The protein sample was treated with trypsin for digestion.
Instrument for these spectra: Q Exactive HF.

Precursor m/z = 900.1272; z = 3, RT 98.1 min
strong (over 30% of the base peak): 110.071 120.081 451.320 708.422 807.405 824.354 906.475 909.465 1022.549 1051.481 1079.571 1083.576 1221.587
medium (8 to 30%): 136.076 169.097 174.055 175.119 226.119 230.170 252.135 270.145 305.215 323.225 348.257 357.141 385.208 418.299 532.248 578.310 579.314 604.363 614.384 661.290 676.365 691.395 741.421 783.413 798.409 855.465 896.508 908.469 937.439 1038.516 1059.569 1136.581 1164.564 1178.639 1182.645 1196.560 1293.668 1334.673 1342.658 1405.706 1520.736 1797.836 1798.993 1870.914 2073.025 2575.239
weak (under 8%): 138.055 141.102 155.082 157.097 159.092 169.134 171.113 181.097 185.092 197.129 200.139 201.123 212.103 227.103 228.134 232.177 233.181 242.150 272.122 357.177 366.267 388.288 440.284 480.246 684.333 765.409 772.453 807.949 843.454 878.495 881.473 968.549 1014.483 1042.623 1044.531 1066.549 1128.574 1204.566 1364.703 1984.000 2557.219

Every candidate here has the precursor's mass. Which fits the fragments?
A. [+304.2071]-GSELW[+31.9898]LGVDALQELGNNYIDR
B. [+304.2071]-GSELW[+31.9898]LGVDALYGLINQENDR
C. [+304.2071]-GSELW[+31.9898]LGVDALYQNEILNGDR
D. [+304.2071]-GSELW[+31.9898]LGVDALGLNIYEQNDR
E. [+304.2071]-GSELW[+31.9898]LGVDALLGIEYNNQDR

Candidate D: [+304.2071]-GSELW[+31.9898]LGVDALGLNIYEQNDR.

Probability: 90%
Ions assigned: 136.076 (imm Y); 159.092 (imm W); 175.119 (y1); 242.150 (ALG internal); 272.122 (GVD internal); 305.215 (tag ion); 357.177 (DALG internal); 385.208 (LGVD internal); 532.248 (y4); 578.310 (b3); 661.290 (y5); 691.395 (b4); 824.354 (y6); 881.473 (a5); 909.465 (b5); 937.439 (y7); 1022.549 (b6); 1051.481 (y8); 1079.571 (b7); 1164.564 (y9); 1178.639 (b8); 1204.566 (y10-17); 1221.587 (y10); 1293.668 (b9); 1334.673 (y11); 1364.703 (b10); 1405.706 (y12); 1520.736 (y13)